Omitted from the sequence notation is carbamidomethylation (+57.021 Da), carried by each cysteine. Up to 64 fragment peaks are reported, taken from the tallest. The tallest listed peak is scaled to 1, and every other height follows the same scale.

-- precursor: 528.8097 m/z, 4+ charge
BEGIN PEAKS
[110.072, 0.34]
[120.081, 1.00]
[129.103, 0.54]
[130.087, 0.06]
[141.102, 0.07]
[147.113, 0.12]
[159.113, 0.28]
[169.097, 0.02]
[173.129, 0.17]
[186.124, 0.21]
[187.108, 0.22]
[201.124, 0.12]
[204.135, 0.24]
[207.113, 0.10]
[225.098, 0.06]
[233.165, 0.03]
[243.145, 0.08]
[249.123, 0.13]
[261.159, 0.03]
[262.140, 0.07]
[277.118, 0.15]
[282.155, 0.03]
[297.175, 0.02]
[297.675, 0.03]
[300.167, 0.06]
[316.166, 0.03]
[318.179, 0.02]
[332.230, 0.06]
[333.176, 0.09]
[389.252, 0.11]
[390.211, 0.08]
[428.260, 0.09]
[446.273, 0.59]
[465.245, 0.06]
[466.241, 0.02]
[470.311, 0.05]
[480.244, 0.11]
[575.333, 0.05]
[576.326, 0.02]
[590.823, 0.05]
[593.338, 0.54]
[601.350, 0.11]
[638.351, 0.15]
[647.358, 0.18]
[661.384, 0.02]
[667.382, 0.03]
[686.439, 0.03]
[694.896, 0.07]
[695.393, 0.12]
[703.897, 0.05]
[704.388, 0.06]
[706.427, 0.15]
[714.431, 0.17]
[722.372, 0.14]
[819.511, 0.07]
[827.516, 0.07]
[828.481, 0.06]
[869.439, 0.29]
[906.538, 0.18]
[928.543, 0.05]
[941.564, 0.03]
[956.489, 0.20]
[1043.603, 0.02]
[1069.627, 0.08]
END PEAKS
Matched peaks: y1 at 147.113 | y2 at 204.135 | y3 at 332.230 | y4 at 389.252 | y5 at 446.273 | y6 at 593.338 | y6++ at 297.175 | y7 at 706.427 | y8 at 819.511 | y9 at 906.538 | y10 at 1043.603 | b2 at 201.124 | b4 at 470.311 | b5 at 601.350 | b6 at 714.431 | b7 at 827.516 | b8 at 941.564 | b9 at 1069.627 | b11++ at 647.358 | b12++ at 703.897 | b15+++ at 575.333 | y1-H2O at 129.103 | y1-NH3 at 130.087 | y2-H2O at 186.124 | y2-NH3 at 187.108 | b11-H2O++ at 638.351 | b12-H2O++ at 694.896 | b12-NH3++ at 695.393 | a2 at 173.129 | a6 at 686.439 | int. HS at 225.098 | int. LF-CO at 233.165 | int. GGK at 243.145 | int. LF at 261.159 | int. GGKG at 300.167 | int. QHSL at 466.241 | Imm-H at 110.072 | Imm-F at 120.081
Sequence: ISIRMLLNQHSLLFGGKGK
Reliability: secure
PTMs: none | Chemical formula: C95H162N28O24S | Calculated mass: 2111.2037 Da | Explained intensity: 73% | Cleavages seen: 16 of 18 | Neutral mass: 2111.210 Da | Order not shown by the fragments: I1-S2, I3-R4

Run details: The sample originates from Homo sapiens. Digestion was done with trypsin. Ions fragmented via HCD.